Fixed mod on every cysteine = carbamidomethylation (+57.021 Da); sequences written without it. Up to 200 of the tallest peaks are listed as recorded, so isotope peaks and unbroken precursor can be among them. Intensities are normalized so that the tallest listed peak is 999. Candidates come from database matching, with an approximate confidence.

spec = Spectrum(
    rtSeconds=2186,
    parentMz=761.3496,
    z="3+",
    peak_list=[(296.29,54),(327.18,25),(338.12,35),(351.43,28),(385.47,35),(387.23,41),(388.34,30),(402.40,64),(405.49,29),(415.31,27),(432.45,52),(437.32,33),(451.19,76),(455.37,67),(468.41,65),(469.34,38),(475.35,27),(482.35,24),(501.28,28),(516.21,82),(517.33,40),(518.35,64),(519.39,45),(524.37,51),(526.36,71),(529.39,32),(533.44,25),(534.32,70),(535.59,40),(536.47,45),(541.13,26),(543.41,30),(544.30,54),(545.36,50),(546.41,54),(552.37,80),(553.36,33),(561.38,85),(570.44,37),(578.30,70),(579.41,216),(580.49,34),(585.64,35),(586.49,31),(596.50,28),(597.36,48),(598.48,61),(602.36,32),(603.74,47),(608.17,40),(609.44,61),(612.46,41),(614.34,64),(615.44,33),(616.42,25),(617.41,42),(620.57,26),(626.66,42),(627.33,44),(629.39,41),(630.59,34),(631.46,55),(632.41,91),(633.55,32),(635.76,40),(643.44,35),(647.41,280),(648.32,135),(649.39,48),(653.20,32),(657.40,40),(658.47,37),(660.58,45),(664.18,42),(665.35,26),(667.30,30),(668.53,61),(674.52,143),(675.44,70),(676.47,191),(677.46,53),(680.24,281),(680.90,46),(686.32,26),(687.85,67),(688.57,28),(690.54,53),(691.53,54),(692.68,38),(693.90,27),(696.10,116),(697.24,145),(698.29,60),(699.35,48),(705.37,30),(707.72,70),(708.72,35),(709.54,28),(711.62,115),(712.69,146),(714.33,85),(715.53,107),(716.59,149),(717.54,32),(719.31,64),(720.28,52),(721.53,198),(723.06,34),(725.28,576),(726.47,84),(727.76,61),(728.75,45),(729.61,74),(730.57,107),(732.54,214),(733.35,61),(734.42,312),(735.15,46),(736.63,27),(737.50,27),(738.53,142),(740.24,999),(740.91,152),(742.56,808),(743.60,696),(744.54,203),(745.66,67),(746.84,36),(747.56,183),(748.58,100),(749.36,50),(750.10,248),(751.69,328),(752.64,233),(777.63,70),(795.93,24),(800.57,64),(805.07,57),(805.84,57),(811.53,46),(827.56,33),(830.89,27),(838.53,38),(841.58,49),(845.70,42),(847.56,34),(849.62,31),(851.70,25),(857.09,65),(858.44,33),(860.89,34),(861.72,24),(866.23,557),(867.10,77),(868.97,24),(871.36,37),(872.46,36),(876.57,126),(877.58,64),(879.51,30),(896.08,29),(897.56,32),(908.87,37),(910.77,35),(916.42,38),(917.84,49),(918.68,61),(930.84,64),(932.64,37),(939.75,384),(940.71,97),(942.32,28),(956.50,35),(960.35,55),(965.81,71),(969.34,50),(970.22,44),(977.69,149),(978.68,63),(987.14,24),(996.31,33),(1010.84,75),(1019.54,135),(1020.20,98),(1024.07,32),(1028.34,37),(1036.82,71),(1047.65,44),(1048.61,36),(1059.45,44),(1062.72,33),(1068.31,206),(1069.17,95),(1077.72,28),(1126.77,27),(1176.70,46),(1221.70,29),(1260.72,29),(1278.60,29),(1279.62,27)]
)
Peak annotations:
680.24,y17^3
712.69,y18^3 or b18^3
738.53,b12-H2O^2
747.56,b12^2
866.23,y15^2
939.75,y16^2
1019.54,y17^2
1068.31,y18^2 or b18^2
Top hit: M[+15.9949]PCFPIESKEEEDKAEQAK
Estimated confidence: 0.99
Modified residues: oxidation on M1 | Formula: C96H152N24O36S2 | Calculated mass: 2281.0242 Da | Precursor error: +1.2 ppm | Intensity explained: 12% | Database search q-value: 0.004 | From protein: Microtubule-associated protein 2 (Map2, P20357) | Location: 757-775

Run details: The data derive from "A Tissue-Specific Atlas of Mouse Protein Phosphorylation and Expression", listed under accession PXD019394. Source organism: Mus musculus. Enzyme used for proteolysis: trypsin. The spectra come from LTQ Orbitrap, and fragmentation was by CID. Low-resolution MS/MS; allow 0.5 m/z on fragment masses.